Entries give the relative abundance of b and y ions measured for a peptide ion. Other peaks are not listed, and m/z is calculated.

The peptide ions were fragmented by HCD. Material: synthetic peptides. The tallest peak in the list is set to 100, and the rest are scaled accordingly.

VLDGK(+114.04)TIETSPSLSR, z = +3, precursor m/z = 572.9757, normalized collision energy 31
175.119	4 (y1),
213.160	26 (b2),
262.151	6 (y2),
280.164	43 (y5^2),
323.680	8 (y6^2),
328.187	5 (b3),
375.235	5 (y3),
385.208	2 (b4),
462.267	15 (y4),
485.764	1 (b8^2),
536.288	1 (b9^2),
559.320	100 (y5),
627.346	4 (b5),
646.352	33 (y6),
666.859	4 (y11^2),
695.370	5 (y12^2),
728.394	5 (b6),
747.400	46 (y7),
752.884	10 (y13^2),
809.426	7 (y14^2),
841.478	4 (b7),
876.442	37 (y8),
970.520	4 (b8),
989.526	13 (y9),
1071.568	2 (b9),
1090.574	19 (y10)

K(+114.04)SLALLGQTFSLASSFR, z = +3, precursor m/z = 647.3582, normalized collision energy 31
175.119	7 (y1),
222.134	1 (b3^2),
322.187	4 (y2),
330.177	6 (b2),
340.690	2 (y6^2),
370.737	5 (b6^2),
399.248	4 (b7^2),
409.219	14 (y3),
443.261	8 (b3),
457.740	3 (y8^2),
463.277	3 (b8^2),
496.251	51 (y4),
513.801	14 (b9^2),
514.298	20 (b4),
567.289	87 (y5),
587.335	1 (b10^2),
627.382	45 (b5),
630.851	4 (b11^2),
680.373	41 (y6),
740.466	40 (b6),
749.407	5 (y14^2),
767.405	100 (y7),
797.488	13 (b7),
914.473	45 (y8),
925.547	15 (b8),
1015.521	25 (y9),
1026.594	9 (b9),
1143.579	2 (y10),
1200.601	4 (y11),
1260.695	2 (b11)

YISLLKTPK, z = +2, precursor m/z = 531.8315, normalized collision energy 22
147.113	10 (y1),
244.166	10 (y2),
277.155	39 (b2),
345.213	15 (y3),
364.187	7 (b3),
393.758	31 (y7^2),
450.300	11 (y8^2),
473.308	7 (y4),
477.271	3 (b4),
586.392	15 (y5),
590.355	6 (b5),
699.476	7 (y6),
718.450	7 (b6),
786.508	100 (y7),
819.497	8 (b7),
899.592	3 (y8)

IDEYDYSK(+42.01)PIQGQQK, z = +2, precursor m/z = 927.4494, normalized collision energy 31
229.118	17 (b2),
275.171	6 (y2),
358.161	17 (b3),
460.251	23 (y4),
521.224	1 (b4),
588.310	14 (y5),
636.251	8 (b5),
701.394	2 (y6),
798.447	100 (y7),
799.314	2 (b6),
968.552	18 (y8),
1055.584	32 (y9),
1218.648	14 (y10),
1333.675	16 (y11),
1496.738	2 (y12)

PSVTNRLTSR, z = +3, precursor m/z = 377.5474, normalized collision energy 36
175.119	44 (y1),
185.092	13 (b2),
262.151	9 (y2),
316.696	3 (y5^2),
363.199	18 (y3),
373.717	6 (y6^2),
424.241	17 (y7^2),
473.775	24 (y8^2),
476.283	24 (y4),
478.762	1 (b9^2),
517.291	100 (y9^2),
847.474	2 (y7)

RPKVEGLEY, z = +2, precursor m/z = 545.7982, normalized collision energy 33
182.081	72 (y1),
254.161	27 (b2),
305.687	3 (b5^2),
311.124	13 (y2),
334.198	6 (b6^2),
382.256	11 (b3),
390.740	22 (b7^2),
455.261	62 (b8^2),
481.325	20 (b4),
610.367	43 (b5),
667.389	31 (b6),
780.473	100 (b7),
837.435	2 (y7),
909.515	76 (b8),
934.488	2 (y8)

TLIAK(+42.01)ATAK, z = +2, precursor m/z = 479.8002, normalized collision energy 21
147.113	2 (y1),
215.139	60 (b2),
218.150	2 (y2),
319.198	2 (y3),
328.223	11 (b3),
372.734	34 (y7^2),
390.235	4 (y4),
399.260	2 (b4),
429.276	3 (y8^2),
560.340	11 (y5),
631.377	50 (y6),
744.461	100 (y7),
857.545	2 (y8)